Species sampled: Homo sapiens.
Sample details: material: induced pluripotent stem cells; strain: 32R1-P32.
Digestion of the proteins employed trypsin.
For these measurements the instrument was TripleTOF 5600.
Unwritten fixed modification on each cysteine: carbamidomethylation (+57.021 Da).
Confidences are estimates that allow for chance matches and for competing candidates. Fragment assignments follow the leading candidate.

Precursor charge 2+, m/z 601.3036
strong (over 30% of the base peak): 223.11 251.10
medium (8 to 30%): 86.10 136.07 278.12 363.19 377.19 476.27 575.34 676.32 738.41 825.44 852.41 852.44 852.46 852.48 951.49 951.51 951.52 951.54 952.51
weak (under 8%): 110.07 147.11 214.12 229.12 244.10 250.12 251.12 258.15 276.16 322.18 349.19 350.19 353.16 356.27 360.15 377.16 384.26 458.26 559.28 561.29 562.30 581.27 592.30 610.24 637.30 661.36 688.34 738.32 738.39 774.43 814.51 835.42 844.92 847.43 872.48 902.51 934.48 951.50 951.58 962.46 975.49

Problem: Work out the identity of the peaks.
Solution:
147.11  y1 +K
276.16  y2 +E
363.19  y3 +S
476.27  y4 +L
575.34  y5 +V
738.41  y6 +Y
852.44  y7 +N
951.51  y8 +V
251.10  b2 +SY
258.15  y2-18
458.26  y4-18
835.42  y7-17
934.48  y8-17
610.24  b5-17
223.11  a2
592.30  parent-18^2
86.10  Imm-L/I
136.07  Imm-Y

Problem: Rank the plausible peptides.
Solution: SYVNYVLSEK
Confidence: 99%